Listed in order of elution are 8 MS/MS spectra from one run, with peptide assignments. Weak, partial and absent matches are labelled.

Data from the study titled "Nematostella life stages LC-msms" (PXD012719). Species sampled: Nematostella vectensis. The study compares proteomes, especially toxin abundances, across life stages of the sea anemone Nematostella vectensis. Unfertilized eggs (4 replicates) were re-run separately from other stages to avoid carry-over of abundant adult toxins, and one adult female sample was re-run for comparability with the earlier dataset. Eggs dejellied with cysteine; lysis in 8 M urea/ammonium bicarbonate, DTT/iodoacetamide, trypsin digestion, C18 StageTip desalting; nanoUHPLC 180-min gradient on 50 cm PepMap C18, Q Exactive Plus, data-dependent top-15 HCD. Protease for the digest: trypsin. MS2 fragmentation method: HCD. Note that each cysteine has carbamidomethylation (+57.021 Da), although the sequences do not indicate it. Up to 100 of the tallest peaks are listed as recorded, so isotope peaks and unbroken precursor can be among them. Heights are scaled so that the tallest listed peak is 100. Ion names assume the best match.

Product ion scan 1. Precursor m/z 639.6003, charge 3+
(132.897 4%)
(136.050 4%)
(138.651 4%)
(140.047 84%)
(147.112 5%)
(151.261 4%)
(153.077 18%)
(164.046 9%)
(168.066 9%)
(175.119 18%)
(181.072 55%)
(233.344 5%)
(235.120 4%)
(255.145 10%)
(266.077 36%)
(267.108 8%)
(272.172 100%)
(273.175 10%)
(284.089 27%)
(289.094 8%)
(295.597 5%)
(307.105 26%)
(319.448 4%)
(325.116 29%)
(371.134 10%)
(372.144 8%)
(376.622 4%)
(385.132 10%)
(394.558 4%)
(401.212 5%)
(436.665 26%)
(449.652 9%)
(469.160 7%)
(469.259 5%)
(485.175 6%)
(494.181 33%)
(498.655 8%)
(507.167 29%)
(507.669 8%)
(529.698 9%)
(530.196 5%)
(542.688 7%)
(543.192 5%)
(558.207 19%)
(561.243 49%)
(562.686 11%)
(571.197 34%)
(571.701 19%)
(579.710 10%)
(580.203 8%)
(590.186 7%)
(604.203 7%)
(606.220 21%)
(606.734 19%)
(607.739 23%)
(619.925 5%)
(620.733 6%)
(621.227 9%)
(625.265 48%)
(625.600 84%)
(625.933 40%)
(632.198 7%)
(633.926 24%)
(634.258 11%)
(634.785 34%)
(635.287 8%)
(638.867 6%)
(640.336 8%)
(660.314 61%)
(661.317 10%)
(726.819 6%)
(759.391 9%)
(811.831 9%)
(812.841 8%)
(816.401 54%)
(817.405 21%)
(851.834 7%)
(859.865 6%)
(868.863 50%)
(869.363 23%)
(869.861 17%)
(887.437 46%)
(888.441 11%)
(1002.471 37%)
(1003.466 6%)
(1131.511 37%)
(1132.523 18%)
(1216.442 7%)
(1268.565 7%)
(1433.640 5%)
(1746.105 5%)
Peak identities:
- a1, 153.077
- y1, 175.119
- b1, 181.072
- y2-NH3, 255.145
- int(HE), 267.108
- y2, 272.172
- y2 isotope, 273.175
- b5²⁺, 325.116
- b6-NH3²⁺, 385.132
- y3, 401.212
- b7-NH3²⁺, 449.652
- int(NCGH), 469.160
- b8-NH3²⁺, 507.167
- b8-NH3²⁺ isotope, 507.669
- b9-NH3²⁺, 542.688
- b9-NH3²⁺ isotope, 543.192
- y4, 561.243
- b10-NH3²⁺, 571.197
- b10-NH3²⁺ isotope, 571.701
- b10²⁺, 579.710
- b11-NH3²⁺, 620.733
- b5-NH3, 632.198
- p-NH3³⁺, 633.926
- p-NH3³⁺ isotope, 634.258
- y11²⁺, 634.785
- y11²⁺ isotope, 635.287
- y5, 660.314
- y5 isotope, 661.317
- y14²⁺, 811.831
- y7, 816.401
- y7 isotope, 817.405
- y15-H2O²⁺, 859.865
- y15²⁺, 868.863
- y15²⁺ isotope, 869.363
- y15²⁺ 2nd isotope, 869.861
- y8, 887.437
- y8 isotope, 888.441
- y9, 1002.471
- y9 isotope, 1003.466
- y10, 1131.511
- y10 isotope, 1132.523
- y11, 1268.565
Candidate: [Carbamyl]-HNCGHHEDAGVVCEPR
ID confidence: 0.90
Elemental formula: C75H113N29O27S2; Calculated mass: 1915.7802 Da; Source protein: SRCR domain-containing protein (NEMVEDRAFT_v1g130928, A7STB9); Neutral mass: 1915.779 Da; Order taken from the database: C3-H5

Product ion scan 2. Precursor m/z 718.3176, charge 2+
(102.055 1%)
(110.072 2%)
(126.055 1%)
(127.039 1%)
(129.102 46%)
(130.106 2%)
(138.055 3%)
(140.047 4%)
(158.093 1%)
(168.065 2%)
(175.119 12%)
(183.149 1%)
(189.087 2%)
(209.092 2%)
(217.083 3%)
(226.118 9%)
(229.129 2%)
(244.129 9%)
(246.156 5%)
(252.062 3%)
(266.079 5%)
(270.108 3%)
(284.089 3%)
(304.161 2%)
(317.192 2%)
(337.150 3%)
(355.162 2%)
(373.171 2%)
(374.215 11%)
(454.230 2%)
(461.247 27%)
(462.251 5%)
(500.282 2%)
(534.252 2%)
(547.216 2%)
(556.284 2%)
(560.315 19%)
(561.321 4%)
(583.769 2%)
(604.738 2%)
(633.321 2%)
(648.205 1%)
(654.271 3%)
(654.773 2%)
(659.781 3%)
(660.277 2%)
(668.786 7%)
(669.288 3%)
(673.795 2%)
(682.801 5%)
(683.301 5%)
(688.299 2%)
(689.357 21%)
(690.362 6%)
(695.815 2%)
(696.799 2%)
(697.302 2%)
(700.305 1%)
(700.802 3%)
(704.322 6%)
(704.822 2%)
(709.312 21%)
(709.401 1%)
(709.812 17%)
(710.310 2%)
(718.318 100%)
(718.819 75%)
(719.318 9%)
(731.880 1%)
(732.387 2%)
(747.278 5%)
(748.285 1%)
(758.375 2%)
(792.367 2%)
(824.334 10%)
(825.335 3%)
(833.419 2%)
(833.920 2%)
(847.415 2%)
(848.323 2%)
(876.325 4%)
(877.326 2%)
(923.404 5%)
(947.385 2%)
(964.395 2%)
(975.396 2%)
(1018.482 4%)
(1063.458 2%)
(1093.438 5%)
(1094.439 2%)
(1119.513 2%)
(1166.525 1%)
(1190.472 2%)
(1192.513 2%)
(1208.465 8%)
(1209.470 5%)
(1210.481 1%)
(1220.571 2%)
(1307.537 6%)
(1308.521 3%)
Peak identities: none
Candidate: no peptide assigned
Neutral mass: 1434.621 Da

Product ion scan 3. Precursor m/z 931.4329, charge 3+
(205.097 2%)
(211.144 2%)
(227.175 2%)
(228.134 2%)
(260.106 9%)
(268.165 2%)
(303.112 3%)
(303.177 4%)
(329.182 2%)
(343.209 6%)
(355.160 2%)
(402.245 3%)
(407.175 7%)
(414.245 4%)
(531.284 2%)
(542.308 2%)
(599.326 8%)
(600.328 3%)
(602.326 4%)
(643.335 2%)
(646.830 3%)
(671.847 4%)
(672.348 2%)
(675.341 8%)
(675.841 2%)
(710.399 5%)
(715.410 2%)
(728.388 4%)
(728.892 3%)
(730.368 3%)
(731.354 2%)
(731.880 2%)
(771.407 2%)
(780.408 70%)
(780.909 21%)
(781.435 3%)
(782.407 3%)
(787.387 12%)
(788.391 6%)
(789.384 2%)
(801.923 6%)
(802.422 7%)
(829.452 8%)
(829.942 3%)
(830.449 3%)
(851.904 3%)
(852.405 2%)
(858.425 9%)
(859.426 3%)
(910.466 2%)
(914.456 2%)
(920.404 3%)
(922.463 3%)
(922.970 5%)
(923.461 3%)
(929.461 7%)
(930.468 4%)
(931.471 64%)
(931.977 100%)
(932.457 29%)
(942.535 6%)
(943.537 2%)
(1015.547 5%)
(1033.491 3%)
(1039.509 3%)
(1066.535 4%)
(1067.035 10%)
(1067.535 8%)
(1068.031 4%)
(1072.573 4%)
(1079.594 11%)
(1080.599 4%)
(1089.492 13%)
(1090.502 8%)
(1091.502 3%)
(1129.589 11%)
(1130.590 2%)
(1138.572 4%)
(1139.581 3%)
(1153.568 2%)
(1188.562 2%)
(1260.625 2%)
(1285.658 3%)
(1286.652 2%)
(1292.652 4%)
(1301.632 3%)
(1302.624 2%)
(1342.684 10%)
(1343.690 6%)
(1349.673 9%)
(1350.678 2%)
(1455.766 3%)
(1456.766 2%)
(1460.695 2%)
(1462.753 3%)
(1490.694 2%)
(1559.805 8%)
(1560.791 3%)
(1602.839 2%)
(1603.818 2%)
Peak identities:
- int(AGM), 260.106
- int(MGN), 303.112
- b4, 329.182
- y3, 343.209
- int(PEQ), 355.160
- y4, 414.245
- y5, 542.308
- y6, 599.326
- y6 isotope, 600.328
- y7, 730.368
- b8, 782.407
- y8, 787.387
- y8 isotope, 788.391
- y9, 858.425
- y9 isotope, 859.426
- b9, 910.466
- y10, 929.461
- y10 isotope, 930.468
- b10, 1039.509
- y11, 1089.492
- y11 isotope, 1090.502
- y11 2nd isotope, 1091.502
- b11, 1138.572
- b11 isotope, 1139.581
- y12, 1188.562
- b12, 1301.632
- b12 isotope, 1302.624
Candidate: AGISPEQVQEVYMGNVCAAGMGQAPAR as its M+1 isotope
ID confidence: 0.90
Lower-ranked matches: AGISPEQVQEVYMGN[Deamidated]VCAAGMGQAPAR (0.10)
The extra dalton could be deamidation or an isotope peak.
Elemental formula: C116H187N35O39S3; Calculated mass: 2790.2888 Da; Source protein: acetyl-CoA C-acetyltransferase (NEMVEDRAFT_v1g239738, A7RPB4); Neutral mass: 2791.277 Da (M+1 peak); Order taken from the database: A1-S4, P5-V8, M13-N15, P25-R27

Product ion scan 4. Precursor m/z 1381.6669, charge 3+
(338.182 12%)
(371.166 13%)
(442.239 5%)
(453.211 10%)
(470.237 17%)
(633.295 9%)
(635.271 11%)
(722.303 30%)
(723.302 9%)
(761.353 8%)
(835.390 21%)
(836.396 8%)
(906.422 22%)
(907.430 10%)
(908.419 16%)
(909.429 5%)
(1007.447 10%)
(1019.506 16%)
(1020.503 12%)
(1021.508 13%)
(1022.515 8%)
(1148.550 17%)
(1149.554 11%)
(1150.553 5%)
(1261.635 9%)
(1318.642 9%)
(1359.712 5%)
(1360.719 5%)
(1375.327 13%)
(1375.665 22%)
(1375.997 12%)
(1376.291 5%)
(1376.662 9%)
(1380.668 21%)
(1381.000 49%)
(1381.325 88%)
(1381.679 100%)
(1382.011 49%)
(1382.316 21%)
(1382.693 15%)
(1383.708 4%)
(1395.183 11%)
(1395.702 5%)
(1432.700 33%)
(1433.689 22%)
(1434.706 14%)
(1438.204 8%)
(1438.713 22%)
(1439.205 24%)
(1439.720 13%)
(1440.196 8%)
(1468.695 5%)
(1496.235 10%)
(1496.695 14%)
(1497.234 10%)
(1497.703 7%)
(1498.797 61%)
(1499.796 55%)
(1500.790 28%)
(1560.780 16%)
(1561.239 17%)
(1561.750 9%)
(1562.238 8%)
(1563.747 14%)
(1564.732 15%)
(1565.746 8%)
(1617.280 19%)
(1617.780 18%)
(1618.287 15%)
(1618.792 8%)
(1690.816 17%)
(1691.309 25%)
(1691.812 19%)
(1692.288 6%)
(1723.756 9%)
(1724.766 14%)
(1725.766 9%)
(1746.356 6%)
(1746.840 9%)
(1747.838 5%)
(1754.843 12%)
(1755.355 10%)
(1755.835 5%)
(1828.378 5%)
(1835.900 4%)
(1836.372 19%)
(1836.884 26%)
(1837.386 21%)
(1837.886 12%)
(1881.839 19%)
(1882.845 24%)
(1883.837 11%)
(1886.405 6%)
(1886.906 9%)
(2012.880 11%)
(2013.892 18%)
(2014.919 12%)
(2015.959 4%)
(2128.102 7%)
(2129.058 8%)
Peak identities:
- y2, 338.182
- b4, 371.166
- a5, 442.239
- b5-NH3, 453.211
- b5, 470.237
- b6, 633.295
- y4, 635.271
- y5, 722.303
- y5 isotope, 723.302
- b7, 761.353
- y6, 835.390
- y6 isotope, 836.396
- y7, 906.422
- y7 isotope, 907.430
- b8, 908.419
- b8 isotope, 909.429
- y8, 1019.506
- y8 isotope, 1020.503
- b9, 1021.508
- b9 isotope, 1022.515
- y9, 1148.550
- y9 isotope, 1149.554
- y9 2nd isotope, 1150.553
- y10, 1261.635
- y11, 1318.642
- p³⁺, 1380.668
- p³⁺ isotope, 1381.000
- p³⁺ 2nd isotope, 1381.325
- y13, 1432.700
- y27²⁺, 1438.204
- y27²⁺ isotope, 1438.713
- y27²⁺ 2nd isotope, 1439.205
- b30²⁺, 1561.239
- b30²⁺ isotope, 1561.750
- y14, 1563.747
- y15, 1723.756
- y15 isotope, 1724.766
- y15 2nd isotope, 1725.766
- y33²⁺, 1835.900
- y17, 1881.839
- y17 isotope, 1882.845
- y17 2nd isotope, 1883.837
- y18, 2012.880
- y18 isotope, 2013.892
- b20, 2128.102
Candidate: GGQQVYQFLEDSPKPVVAAIMGTCMGGGLELALSCHYR as its M+3 isotope
ID confidence: 0.99
Elemental formula: C180H283N49O55S4; Calculated mass: 4138.9737 Da; Neutral mass: 4141.979 Da (M+3 peak); Order taken from the database: G1-Q4, E10-D11, S12-I20, G22-T23, C35-H36, Y37-R38

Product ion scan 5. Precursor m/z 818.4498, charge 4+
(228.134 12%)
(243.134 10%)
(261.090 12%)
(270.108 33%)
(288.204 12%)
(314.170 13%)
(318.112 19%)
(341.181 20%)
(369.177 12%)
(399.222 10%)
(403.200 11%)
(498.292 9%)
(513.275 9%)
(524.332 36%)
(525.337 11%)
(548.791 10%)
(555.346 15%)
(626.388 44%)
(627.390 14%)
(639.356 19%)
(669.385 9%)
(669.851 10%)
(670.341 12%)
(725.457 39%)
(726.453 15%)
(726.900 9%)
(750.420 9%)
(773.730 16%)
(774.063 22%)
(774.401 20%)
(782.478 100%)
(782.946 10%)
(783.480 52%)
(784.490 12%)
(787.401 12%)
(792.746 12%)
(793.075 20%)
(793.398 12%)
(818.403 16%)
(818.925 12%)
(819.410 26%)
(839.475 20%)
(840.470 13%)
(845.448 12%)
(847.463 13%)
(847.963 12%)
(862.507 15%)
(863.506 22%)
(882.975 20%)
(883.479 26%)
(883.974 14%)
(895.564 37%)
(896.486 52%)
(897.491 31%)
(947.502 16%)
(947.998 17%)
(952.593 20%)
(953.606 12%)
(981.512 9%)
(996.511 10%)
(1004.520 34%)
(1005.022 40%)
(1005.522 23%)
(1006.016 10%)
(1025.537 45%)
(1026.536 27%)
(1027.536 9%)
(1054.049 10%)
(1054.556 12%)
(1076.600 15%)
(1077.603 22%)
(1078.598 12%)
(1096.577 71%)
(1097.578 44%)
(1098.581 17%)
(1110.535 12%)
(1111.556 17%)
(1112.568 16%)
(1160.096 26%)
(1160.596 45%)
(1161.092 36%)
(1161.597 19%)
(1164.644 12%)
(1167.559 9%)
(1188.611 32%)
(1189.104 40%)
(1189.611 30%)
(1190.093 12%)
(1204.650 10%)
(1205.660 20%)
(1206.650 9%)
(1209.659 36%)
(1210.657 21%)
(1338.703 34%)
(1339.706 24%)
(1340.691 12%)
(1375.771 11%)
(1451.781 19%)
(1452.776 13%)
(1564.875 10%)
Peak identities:
- int(AVG), 228.134
- int(EL), 243.134
- int(GPD), 270.108
- y2, 288.204
- int(VDV), 314.170
- int(GPDV), 369.177
- int(DVIA), 399.222
- y9²⁺, 513.275
- y4, 524.332
- y4 isotope, 525.337
- y10²⁺, 548.791
- b5, 555.346
- b6, 626.388
- b6 isotope, 627.390
- y5, 639.356
- y12²⁺, 669.851
- b7, 725.457
- y21³⁺, 773.730
- y21³⁺ isotope, 774.063
- y21³⁺ 2nd isotope, 774.401
- b8, 782.478
- y14²⁺, 782.946
- b8 isotope, 783.480
- b8 2nd isotope, 784.490
- y22³⁺, 792.746
- y22³⁺ isotope, 793.075
- y7, 839.475
- b17-NH3²⁺, 845.448
- y15²⁺, 847.463
- y15²⁺ isotope, 847.963
- y16²⁺, 882.975
- y16²⁺ isotope, 883.479
- y16²⁺ 2nd isotope, 883.974
- b9, 895.564
- y8, 896.486
- y8 isotope, 897.491
- y17²⁺, 947.502
- y17²⁺ isotope, 947.998
- b10, 952.593
- y18²⁺, 1004.520
- y18²⁺ isotope, 1005.022
- y18²⁺ 2nd isotope, 1005.522
- y18²⁺ 3rd isotope, 1006.016
- y9, 1025.537
- y9 isotope, 1026.536
- y9 2nd isotope, 1027.536
- y19²⁺, 1054.049
- y19²⁺ isotope, 1054.556
- y10, 1096.577
- y10 isotope, 1097.578
- y10 2nd isotope, 1098.581
- y20²⁺, 1111.556
- y21²⁺, 1160.096
- y21²⁺ isotope, 1160.596
- y21²⁺ 2nd isotope, 1161.092
- y21²⁺ 3rd isotope, 1161.597
- b12, 1164.644
- y22²⁺, 1188.611
- y22²⁺ isotope, 1189.104
- y22²⁺ 2nd isotope, 1189.611
- y11, 1209.659
- y11 isotope, 1210.657
- y12, 1338.703
- y12 isotope, 1339.706
- y13, 1451.781
- y13 isotope, 1452.776
- y14, 1564.875
Candidate: KVDVIAVGIGPDVNEAELLEIAEGSLDHVIR
ID confidence: 0.75
Neutral mass: 3269.770 Da

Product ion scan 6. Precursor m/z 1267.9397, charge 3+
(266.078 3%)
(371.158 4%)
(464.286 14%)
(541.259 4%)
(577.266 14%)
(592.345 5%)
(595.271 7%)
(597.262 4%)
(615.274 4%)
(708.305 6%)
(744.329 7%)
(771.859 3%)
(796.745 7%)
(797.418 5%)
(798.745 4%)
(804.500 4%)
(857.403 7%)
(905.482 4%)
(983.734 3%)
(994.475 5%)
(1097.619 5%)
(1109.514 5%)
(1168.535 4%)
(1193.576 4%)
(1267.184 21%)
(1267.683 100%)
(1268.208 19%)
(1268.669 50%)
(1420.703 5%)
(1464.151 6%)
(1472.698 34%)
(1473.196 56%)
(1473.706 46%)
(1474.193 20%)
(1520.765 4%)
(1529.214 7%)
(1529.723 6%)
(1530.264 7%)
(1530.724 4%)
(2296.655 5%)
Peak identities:
- int(GPDT), 371.158
- y4, 464.286
- y5, 592.345
- b6-H2O, 595.271
- b7, 744.329
- y7, 804.500
- b8, 857.403
- y10, 1193.576
- y12, 1420.703
- y25²⁺, 1472.698
- y25²⁺ isotope, 1473.196
- y25²⁺ 2nd isotope, 1473.706
- y26²⁺, 1529.214
- y26²⁺ isotope, 1529.723
Candidate: EIGPDTMIPCFSFNLKN[Deamidated]NSDVNLCNDLVQAVFK as its M+1 isotope
ID confidence: 0.15
Lower-ranked matches: EIGPDTMIPCFSFNLKNN[Deamidated]SDVNLCNDLVQAVFK as its M+1 isotope (0.15); EIGPDTMIPCFSFN[Deamidated]LKNNSDVNLCNDLVQAVFK as its M+1 isotope (0.15); EIGPDTMIPCFSFNLKNNSDVN[Deamidated]LCNDLVQAVFK as its M+1 isotope (0.10)
Neutral mass: 3800.797 Da (M+1 peak)

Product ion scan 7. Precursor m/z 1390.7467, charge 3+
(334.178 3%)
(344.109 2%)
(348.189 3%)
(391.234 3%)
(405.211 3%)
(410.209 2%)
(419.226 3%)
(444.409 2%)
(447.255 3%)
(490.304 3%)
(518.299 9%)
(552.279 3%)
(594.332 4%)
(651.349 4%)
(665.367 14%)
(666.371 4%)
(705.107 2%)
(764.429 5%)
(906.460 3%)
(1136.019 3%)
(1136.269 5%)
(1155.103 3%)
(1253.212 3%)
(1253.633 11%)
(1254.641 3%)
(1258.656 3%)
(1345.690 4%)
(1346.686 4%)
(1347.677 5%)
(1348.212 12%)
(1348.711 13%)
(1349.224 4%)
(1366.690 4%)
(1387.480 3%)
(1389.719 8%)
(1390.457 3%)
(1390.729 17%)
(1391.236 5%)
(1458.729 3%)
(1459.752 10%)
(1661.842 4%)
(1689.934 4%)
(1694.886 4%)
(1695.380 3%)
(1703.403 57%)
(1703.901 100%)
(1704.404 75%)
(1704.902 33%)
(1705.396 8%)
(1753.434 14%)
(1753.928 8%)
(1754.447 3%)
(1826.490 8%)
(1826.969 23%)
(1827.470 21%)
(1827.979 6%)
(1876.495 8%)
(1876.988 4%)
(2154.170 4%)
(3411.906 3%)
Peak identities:
- int(AYV), 334.178
- int(LAY), 348.189
- a4, 391.234
- int(YVF), 410.209
- b4, 419.226
- a5, 490.304
- b5, 518.299
- b6, 665.367
- b6 isotope, 666.371
- b7, 764.429
- y11, 1253.633
- y11 isotope, 1254.641
- b12-NH3, 1258.656
- y23²⁺, 1348.212
- y23²⁺ isotope, 1348.711
- y23²⁺ 2nd isotope, 1349.224
- y12, 1366.690
- b14-NH3, 1458.729
- y30-H2O²⁺, 1694.886
- y30-H2O²⁺ isotope, 1695.380
- y31²⁺, 1753.434
- y31²⁺ isotope, 1753.928
- y32²⁺, 1826.969
- y32²⁺ isotope, 1827.470
- y32²⁺ 2nd isotope, 1827.979
- y33²⁺, 1876.495
- y33²⁺ isotope, 1876.988
Candidate: ALAYVFVPSN[Deamidated]VIAEYVLSSRPVQWIIPHIVSEEDLSK
ID confidence: 0.25
Lower-ranked matches: ALAYVFVPSNVIAEYVLSSRPVQWIIPHIVSEEDLSK as its M+1 isotope (0.25)
The extra dalton could be deamidation or an isotope peak.
Neutral mass: 4169.218 Da

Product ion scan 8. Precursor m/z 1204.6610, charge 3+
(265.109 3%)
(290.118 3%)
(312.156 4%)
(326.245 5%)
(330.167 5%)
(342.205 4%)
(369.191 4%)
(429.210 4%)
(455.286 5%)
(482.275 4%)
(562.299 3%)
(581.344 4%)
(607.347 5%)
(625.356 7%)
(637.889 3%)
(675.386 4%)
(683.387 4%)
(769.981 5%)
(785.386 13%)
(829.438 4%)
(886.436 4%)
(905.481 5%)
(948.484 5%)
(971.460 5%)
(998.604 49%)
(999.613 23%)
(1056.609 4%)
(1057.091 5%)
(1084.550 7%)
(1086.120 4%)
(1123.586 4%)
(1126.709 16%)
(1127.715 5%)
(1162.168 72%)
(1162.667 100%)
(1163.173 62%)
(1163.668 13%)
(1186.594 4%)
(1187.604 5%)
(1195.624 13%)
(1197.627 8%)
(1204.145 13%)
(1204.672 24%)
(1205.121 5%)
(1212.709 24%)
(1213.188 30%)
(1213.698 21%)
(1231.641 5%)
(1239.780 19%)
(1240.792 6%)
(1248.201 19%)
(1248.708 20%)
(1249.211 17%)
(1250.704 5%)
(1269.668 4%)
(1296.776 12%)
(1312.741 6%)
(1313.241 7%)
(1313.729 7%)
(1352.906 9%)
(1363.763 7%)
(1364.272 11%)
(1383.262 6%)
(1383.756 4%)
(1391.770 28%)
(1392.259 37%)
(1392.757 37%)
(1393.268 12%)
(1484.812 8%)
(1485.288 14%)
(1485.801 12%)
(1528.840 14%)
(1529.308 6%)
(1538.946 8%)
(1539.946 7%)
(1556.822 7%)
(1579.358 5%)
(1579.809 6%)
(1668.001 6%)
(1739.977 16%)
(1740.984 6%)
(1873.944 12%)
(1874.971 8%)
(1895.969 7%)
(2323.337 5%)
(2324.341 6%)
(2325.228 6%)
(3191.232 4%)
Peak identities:
- int(VET-H2O), 312.156
- b3, 326.245
- int(VET), 330.167
- int(IVE), 342.205
- b4, 455.286
- y5, 562.299
- b6-H2O, 625.356
- y6, 675.386
- y13²⁺, 769.981
- b7, 829.438
- y9, 998.604
- y9 isotope, 999.613
- y18²⁺, 1056.609
- y10, 1126.709
- y10 isotope, 1127.715
- y21²⁺, 1162.168
- y21²⁺ isotope, 1162.667
- y21²⁺ 2nd isotope, 1163.173
- y21²⁺ 3rd isotope, 1163.668
- b11, 1187.604
- y22²⁺, 1212.709
- y11, 1239.780
- y11 isotope, 1240.792
- y23²⁺, 1248.201
- y23²⁺ isotope, 1248.708
- y23²⁺ 2nd isotope, 1249.211
- y24²⁺, 1312.741
- y24²⁺ isotope, 1313.241
- y26-NH3²⁺, 1383.262
- y26-NH3²⁺ isotope, 1383.756
- y26²⁺, 1391.770
- y27²⁺, 1484.812
- y13, 1538.946
- y13 isotope, 1539.946
- y14, 1668.001
- y21, 2323.337
- y21 isotope, 2324.341
Candidate: LIVETSWGTEATPGGPFSLEWIIKPLLLNGMLK as its M+1 isotope
ID confidence: 0.99
Elemental formula: C170H268N38O46S; Calculated mass: 3609.9521 Da; Source protein: NAD(P)-binding domain-containing protein (NEMVEDRAFT_v1g217783, A7SUR8); Neutral mass: 3610.961 Da (M+1 peak); Order taken from the database: L1-V3, T5-S6, G8-T9, P13-G15, P16-L19, W21-I22, P25-L27, N29-K33